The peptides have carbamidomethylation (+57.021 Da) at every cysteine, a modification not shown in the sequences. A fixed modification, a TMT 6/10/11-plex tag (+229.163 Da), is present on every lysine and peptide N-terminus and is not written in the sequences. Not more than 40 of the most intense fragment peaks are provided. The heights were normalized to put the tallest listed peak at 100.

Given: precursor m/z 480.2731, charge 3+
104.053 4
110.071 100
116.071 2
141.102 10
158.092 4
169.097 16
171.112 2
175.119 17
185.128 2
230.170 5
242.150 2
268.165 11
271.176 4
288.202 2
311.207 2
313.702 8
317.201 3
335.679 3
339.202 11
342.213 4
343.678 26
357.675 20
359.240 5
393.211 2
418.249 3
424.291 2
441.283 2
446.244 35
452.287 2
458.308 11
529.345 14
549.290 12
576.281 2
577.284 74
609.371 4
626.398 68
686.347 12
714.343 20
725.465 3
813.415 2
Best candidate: SEMHVPAVALR
Posterior probability: 0.99
Mods: only the fixed ones
Chemical formula: C60[13C]4H108N17[15N]O17S
Calculated mass: 1437.7965 Da
Mass error: +0.7 ppm
Cleavages seen: 10 of 10
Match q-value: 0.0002
Observed mass: 1437.797 Da
Order not fixed by the main ion series: none
Peak annotations: y1 (175.119) | y2 (288.202) | y3 (359.240) | y4 (458.308) | y5 (529.345) | y6 (626.398) | y6(2+) (313.702) | y7 (725.465) | b1 (317.201) | b2 (446.244) | b3 (577.284) | b4 (714.343) | b4(2+) (357.675) | b5 (813.415) | y1-NH3 (158.092) | y2-NH3 (271.176) | y3-NH3 (342.213) | y4-NH3 (441.283) | y6-NH3 (609.371) | a2 (418.249) | a3 (549.290) | a4 (686.347) | int. PA-CO (141.102) | int. PA (169.097) | int. AV (171.112) | int. AL (185.128) | int. AVA (242.150) | int. VPA (268.165) | int. PAVA (339.202) | int. PAVAL (452.287) | immonium M (104.053) | immonium H (110.071) | whole tag (230.170)

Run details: Origin (species): Gallus gallus. Conditions of this sample: strain: specific-pathogen-free chicken; material: bursa of Fabricius; fraction: 5. The digestion used trypsin. Instrument and fragmentation method: Q Exactive Plus, HCD.